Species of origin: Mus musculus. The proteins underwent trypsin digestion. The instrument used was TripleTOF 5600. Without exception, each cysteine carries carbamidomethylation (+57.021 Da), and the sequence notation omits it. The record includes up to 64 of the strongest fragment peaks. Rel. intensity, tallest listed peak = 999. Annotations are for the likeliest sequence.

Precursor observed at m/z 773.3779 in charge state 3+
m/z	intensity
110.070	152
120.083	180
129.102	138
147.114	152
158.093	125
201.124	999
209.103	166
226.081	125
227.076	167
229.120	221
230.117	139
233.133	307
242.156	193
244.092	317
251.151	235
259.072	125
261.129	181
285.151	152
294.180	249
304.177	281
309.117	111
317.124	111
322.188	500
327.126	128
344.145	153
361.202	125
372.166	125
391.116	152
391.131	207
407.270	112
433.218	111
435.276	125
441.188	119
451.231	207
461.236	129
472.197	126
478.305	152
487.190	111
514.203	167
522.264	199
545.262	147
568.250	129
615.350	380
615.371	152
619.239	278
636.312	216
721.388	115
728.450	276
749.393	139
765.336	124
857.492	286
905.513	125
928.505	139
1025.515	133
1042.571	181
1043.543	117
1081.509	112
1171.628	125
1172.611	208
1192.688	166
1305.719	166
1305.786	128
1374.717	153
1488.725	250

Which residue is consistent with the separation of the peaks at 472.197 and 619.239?
The gap is 147.042, which matches methionine (M) with oxidation, residue mass 147.035.

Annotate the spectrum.
a2 201.124 | internal-IHA 322.188 | y7 857.492 | b5 619.239 | y6 728.450 | y2 294.180 | b2 229.120 | internal-DQM(+15.99) 391.131 | internal-AEIH 451.231 | y9 1042.571 | Imm-F 120.083 | b3 344.145 | Imm-H 110.070 | y1 147.114 | y4 478.305 | y5 615.371 | y1-H2O 129.102 | b4 472.197 | internal-IHAI 435.276 | y10 1171.628 | y3 407.270

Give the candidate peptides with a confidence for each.
DIDQM(+15.99)LVNAMENAEIHAIFK, probable; DIDQMLVNAM(+15.99)ENAEIHAIFK, outside chance
Localization is not certain.

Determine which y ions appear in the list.
y1, y2, y3, y4, y5, y6, y7, y9 and y10.

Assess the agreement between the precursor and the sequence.
From the calculated m/z, 773.3767, an error of +1.6 ppm follows.